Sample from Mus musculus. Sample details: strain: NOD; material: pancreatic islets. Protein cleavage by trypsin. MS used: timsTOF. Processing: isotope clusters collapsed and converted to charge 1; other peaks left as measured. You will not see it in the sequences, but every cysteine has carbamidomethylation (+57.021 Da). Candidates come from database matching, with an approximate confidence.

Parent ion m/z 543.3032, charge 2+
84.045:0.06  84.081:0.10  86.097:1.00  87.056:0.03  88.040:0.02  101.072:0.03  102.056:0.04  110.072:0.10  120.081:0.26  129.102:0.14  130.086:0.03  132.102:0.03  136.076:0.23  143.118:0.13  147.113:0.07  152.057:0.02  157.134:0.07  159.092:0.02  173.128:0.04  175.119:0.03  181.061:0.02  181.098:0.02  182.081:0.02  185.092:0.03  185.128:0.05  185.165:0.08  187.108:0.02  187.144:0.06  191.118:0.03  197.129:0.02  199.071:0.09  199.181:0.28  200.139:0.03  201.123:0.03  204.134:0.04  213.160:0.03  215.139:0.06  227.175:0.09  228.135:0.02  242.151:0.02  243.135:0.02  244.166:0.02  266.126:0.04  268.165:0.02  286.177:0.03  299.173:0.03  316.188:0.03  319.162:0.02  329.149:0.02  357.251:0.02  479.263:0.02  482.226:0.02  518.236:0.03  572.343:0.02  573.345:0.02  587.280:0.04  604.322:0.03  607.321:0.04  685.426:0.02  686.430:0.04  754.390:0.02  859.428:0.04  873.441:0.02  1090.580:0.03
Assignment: unassigned
Neutral mass: 1084.592 Da